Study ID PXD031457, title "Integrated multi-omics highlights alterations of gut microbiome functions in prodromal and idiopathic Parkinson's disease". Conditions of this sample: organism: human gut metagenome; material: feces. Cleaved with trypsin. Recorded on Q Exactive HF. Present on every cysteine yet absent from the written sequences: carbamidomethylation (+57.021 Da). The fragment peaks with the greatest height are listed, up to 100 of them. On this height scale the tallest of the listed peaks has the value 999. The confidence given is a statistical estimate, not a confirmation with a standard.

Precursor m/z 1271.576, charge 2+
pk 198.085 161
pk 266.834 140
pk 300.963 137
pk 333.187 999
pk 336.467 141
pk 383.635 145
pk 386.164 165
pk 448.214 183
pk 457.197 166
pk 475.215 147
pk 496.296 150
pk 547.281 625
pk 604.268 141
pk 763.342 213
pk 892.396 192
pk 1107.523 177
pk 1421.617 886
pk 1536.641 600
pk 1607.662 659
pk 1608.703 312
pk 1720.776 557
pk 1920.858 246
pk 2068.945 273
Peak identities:
333.187 → y3
386.164 → b4-H2O
448.214 → y4
457.197 → b5-H2O
475.215 → b5
547.281 → y5
604.268 → b6-H2O
763.342 → y7
892.396 → y8
1421.617 → y13
1536.641 → y14
1720.776 → y16
1920.858 → y18
Matches:
#1 STNTAFAELADGEETIETDVDTGR, probability 0.90
PTMs: none
Theoretical neutral mass: 2541.1354 Da
Backbone bonds with an ion: 10 of 23
Order not shown by the fragments: S1-A5, A7-E8, L9-A10, G12-I16, T18-D19, T22-R24